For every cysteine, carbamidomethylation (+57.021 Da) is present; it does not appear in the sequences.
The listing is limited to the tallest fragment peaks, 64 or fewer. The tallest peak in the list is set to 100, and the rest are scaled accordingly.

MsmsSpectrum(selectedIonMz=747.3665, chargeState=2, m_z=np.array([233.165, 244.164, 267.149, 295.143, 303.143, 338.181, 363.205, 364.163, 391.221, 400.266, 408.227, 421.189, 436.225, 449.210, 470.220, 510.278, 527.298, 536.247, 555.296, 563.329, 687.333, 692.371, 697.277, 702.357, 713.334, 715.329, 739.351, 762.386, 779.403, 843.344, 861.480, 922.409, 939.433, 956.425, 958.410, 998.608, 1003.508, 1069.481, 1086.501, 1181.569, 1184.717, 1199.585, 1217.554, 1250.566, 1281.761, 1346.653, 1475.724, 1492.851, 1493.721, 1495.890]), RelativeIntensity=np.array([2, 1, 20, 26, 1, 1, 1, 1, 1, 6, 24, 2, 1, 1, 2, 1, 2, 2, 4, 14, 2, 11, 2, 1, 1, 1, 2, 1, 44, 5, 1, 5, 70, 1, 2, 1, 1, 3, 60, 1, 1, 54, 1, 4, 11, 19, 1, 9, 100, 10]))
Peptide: FFLFCSEYRPK
Certainty: 99%
Runners-up: none close
Formula: C72H100N16O17S; Calculated mass: 1492.7173 Da; Bonds covered: 9 of 10; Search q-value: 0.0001
What each peak is:
1493.72 → precursor+
939.43 → y7+
1086.50 → y8+
1199.59 → y9+
779.40 → y6+
295.14 → b2+
408.23 → b3+
267.15 → a2+
1346.65 → y10+
563.33 → y4+
692.37 → y5+
400.27 → y3+
922.41 → y7-NH3+
1250.57 → b9+
555.30 → b4+
1069.48 → y8-NH3+
470.22 → y7++
687.33 → a5+
527.30 → a4+
536.25 → int(SEYR)
421.19 → int(LFC)
244.16 → y2+
715.33 → b5+
449.21 → int(EYR)
1181.57 → y9-H2O+

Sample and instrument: Biological source: Mus musculus. The sample: treatment: proximity-dependent biotinylation of Lima1 interactors; extract: anti-biotin antibody enrichment of biotinylated peptides. Proteolytic enzyme: trypsin. The experiment used timsTOF Pro as its mass spectrometer. Fragment peaks have been charge-reduced to 1+ wherever their charge could be determined.